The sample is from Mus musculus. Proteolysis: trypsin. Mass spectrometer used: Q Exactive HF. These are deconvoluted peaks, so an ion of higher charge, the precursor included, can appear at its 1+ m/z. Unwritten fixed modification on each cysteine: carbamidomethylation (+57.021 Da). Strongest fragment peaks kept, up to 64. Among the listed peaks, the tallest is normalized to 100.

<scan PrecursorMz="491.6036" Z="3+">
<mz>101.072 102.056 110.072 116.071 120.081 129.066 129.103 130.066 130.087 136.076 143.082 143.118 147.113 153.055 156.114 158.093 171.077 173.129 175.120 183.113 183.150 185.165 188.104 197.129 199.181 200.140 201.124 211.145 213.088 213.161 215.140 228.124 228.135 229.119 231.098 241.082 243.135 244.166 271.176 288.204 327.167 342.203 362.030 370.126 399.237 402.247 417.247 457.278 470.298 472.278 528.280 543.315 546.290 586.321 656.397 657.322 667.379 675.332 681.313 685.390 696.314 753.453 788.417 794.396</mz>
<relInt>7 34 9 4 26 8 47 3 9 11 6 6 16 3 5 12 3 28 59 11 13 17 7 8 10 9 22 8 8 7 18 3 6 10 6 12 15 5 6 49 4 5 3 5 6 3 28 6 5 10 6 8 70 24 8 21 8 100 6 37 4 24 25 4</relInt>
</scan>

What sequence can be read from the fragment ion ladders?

Neutral precursor mass: 1471.789 Da, from m/z 491.6036 at charge 3+.

y ladder from the C-terminus, baseline water + proton = 19.018:
y1 175.120: +156.102 = R
y2 288.204: +113.084 = L/I
y3 417.247: +129.043 = E
y4 546.290: +129.043 = E
y5 675.332: +129.042 = E
y6 788.417: +113.085 = L/I
How far from the last y ion to MH+? 684.38 = a gap that this step does not resolve

b ladder as read from the N-terminus, with a proton (1.007) as the base:
b ion 457.278: +456.271 = a gap that this step does not resolve
b ion 586.321: +129.043 = E
b ion 685.390: +99.069 = V

That gives <gap 456.271>EVLEEELR; these steps do not settle the rest. Read L as L or I.

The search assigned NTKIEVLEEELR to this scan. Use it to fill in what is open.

456.271: NTKI, 456.270 by calculation
Its calculated mass is 1471.788 Da, and the precursor gives 1471.789.

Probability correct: 0.99
Ion assignments: immonium E (102.056), y1-NH3 (158.093), y1 (175.120), internal VL-CO (185.165), a2 (188.104), internal EV-CO (201.124), internal VL (213.161), internal IE-CO (215.140), internal EV (229.119), internal IE (243.135), y2-NH3 (271.176), y2 (288.204), b3-NH3 (327.167), internal IEV (342.203), y3-H2O (399.237), y3 (417.247), b4 (457.278), internal KIEV (470.298), internal TKIE (472.278), y4-H2O (528.280), y4 (546.290), b5 (586.321), y5-H2O (657.322), b6-H2O (667.379), y5 (675.332), b6 (685.390), y6 (788.417)